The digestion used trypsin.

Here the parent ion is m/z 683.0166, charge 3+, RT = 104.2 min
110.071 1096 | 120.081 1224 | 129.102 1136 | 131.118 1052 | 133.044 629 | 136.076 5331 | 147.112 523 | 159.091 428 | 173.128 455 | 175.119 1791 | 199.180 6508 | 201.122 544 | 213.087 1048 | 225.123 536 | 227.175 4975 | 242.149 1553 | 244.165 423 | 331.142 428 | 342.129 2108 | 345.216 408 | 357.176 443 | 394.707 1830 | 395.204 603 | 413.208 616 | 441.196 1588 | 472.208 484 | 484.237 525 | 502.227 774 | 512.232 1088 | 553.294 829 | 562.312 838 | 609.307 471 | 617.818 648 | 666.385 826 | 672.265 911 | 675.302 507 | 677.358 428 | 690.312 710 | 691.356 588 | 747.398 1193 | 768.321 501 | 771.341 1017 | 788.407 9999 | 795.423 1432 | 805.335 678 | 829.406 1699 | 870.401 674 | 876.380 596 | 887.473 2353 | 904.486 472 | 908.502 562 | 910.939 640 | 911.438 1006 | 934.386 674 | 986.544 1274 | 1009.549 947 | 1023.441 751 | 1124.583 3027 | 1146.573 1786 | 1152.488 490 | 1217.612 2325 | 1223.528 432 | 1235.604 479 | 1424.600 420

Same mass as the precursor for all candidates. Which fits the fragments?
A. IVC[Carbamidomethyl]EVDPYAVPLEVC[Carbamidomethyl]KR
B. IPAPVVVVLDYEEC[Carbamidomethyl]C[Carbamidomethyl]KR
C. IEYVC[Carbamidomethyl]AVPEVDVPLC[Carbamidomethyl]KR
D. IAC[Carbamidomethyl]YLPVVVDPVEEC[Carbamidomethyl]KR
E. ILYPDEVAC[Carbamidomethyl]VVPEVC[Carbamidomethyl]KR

E, namely ILYPDEVAC[Carbamidomethyl]VVPEVC[Carbamidomethyl]KR.

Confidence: near certain, 99%
Assigned peaks: 788.407 is y6, 199.180 is a2, 136.076 is imm(Y), 227.175 is b2, 887.473 is y7, 1217.612 is y10, 342.129 is PDE internal, 394.707 is y6²⁺, 175.119 is y1, 1146.573 is y9, 829.406 is y14²⁺, 441.196 is PDEV internal, 986.544 is y8, 512.232 is PDEVA internal, 213.087 is PD internal, 911.438 is y15²⁺ 13C, 672.265 is PDEVAC[Carbamidomethyl] internal, 562.312 is y4, 910.939 is y15²⁺, 133.044 is imm(C(cam)), 691.356 is y5, 609.307 is y10²⁺, 331.142 is VAC[Carbamidomethyl] internal